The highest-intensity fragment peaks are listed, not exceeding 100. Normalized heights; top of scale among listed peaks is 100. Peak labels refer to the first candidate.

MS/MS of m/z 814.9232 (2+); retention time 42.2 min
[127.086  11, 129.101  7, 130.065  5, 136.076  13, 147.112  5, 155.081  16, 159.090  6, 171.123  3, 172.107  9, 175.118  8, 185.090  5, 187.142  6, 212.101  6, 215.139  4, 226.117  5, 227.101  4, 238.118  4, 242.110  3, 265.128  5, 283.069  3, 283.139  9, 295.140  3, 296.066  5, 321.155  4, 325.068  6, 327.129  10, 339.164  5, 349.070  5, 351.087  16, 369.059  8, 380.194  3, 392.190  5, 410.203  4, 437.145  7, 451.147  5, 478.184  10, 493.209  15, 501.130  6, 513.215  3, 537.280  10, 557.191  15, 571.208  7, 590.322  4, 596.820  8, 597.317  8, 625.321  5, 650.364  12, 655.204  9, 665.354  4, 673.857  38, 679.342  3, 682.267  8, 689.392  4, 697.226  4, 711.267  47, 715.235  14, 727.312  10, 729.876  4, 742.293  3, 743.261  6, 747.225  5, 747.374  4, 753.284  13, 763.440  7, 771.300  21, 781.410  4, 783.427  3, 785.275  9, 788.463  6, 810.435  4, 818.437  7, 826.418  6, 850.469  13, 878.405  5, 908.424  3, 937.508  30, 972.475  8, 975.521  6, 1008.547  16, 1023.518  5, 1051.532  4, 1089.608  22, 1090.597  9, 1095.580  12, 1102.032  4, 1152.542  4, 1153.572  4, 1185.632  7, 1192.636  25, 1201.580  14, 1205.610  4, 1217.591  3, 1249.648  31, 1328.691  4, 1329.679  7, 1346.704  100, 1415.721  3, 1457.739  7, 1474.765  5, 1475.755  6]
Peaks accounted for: 175.118 = y1 | 537.280 = y4 | 650.364 = y5 | 763.440 = y6 | 850.469 = y7 | 937.508 = y8 | 1008.547 = y9 | 1095.580 = y10 | 1192.636 = y11 | 596.820 = y11++ | 1249.648 = y12 | 625.321 = y12++ | 1346.704 = y13 | 673.857 = y13++ | 1474.765 = y14 | 155.081 = b2 | 283.139 = b3 | 380.194 = b4 | 1328.691 = y13-H2O | 1329.679 = y13-NH3 | 665.354 = y13-NH3++ | 1457.739 = y14-NH3 | 265.128 = b3-H2O | 127.086 = a2 | 185.090 = PS internal | 226.117 = PQ internal | 339.164 = PGPS internal | 410.203 = PGPSA internal | 597.317 = y11++ isotope
Best match: GPQPGPSASSLLSQFR (almost certain)
Modified residues: none
Precursor error: +0.0 ppm
Explained intensity: 44%
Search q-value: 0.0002
Precursor neutral mass: 1627.832 Da

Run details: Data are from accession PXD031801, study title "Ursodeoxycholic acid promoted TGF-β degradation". Taxonomy: Mus musculus. The study asks how ursodeoxycholic acid lowers TGF-β1 protein via the TGR5-cAMP-PKA axis. Immunoprecipitates from HEK293T cells overexpressing TGF-β1, with or without PKA catalytic subunit (PRKACA), were analysed by LC-MS/MS. The aim was to find interacting proteins and Ser/Thr phosphorylation sites of TGF-β1. Experimental condition: strain: HEK293T; material: immunoprecipitate from cells. The enzyme used for digestion was trypsin. MS instrument: Orbitrap Fusion Lumos | fragmentation: HCD.